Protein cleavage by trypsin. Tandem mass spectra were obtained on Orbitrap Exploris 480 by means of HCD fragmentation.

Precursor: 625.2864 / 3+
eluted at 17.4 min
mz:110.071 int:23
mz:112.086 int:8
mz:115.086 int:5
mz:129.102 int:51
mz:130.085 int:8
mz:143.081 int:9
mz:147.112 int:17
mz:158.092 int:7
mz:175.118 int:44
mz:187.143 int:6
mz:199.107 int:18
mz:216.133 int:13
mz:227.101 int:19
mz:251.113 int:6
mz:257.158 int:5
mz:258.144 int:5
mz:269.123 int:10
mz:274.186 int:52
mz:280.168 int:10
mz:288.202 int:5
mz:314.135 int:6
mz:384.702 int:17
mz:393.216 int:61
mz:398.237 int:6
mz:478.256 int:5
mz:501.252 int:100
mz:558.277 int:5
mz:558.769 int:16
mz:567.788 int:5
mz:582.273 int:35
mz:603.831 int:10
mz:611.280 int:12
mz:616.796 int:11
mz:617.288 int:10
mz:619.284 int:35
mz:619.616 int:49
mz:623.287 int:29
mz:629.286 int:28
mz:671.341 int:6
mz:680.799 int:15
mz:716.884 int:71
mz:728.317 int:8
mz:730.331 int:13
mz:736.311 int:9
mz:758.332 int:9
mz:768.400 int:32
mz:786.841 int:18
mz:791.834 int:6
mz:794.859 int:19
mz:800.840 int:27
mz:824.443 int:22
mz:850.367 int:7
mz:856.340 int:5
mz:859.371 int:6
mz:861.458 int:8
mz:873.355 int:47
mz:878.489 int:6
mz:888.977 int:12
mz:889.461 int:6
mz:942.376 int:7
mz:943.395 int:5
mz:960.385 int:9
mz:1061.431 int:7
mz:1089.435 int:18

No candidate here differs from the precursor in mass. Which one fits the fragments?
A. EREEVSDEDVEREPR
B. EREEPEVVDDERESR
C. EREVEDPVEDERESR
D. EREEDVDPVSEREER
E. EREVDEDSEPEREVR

E. Ion matches (b and y): 6 for A, 5 for B, 7 for C, 8 for D and 18 for E.

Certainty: high
Peaks accounted for: Imm-R-NH3 at 112.086, y1-NH3 at 158.092, y1 at 175.118, internal EP-CO at 199.107, internal EP at 227.101, y2-NH3 at 257.158, b2-NH3 at 269.123, y2 at 274.186, y4++ at 280.168, internal SEP at 314.135, y6-NH3++ at 384.702, y6++ at 393.216, y8++ at 501.252, y9++ at 558.769, y14+++ at 582.273, b5-H2O at 611.280, prec-H2O+++ at 619.284, prec-NH3+++ at 619.616, y10++ at 623.287, b5 at 629.286, y5-NH3 at 671.341, y11++ at 680.799, y12++ at 730.331, b12++ at 736.311, b6 at 758.332, y6-NH3 at 768.400, b13-H2O++ at 791.834, y13++ at 794.859, b13++ at 800.840, b14++ at 850.367, b7-NH3 at 856.340, b7 at 873.355, b8-H2O at 942.376, b8 at 960.385, a9 at 1061.431, b9 at 1089.435